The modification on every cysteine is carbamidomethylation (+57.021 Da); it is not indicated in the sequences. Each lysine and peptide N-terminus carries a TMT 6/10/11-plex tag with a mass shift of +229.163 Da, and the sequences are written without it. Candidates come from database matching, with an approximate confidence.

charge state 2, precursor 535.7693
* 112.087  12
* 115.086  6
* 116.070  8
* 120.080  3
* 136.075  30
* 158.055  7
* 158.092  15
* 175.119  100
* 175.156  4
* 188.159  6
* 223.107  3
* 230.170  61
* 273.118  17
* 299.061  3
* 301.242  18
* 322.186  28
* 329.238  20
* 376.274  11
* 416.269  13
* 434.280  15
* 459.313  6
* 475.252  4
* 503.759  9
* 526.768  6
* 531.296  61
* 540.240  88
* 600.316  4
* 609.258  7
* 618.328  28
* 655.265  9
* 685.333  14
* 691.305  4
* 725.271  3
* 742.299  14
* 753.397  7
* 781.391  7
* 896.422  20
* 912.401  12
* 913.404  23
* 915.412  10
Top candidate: VSDSYDR (confidence 99%)
Elemental formula: C42[13C]4H72N11[15N]O17 | Mass error: -0.2 ppm | Bonds covered: 6 of 6 | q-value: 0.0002
Annotated peaks: 112.087 (imm R-NH3), 136.075 (imm Y), 158.092 (y1-NH3), 175.119 (y1), 230.170 (intact tag), 273.118 (y2-NH3), 301.242 (a1), 329.238 (b1), 416.269 (b2), 526.768 (p-H2O++), 531.296 (b3), 540.240 (y4), 600.316 (b4-H2O), 618.328 (b4), 655.265 (y5), 725.271 (y6-NH3), 742.299 (y6), 753.397 (a5), 781.391 (b5), 896.422 (b6)

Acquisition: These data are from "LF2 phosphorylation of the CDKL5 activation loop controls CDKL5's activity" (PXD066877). organism=Chlamydomonas reinhardtii. The sample: method: TMT 6-plex, Q Exactive Plus. Proteins were digested with trypsin. For these spectra the fragmentation method was HCD.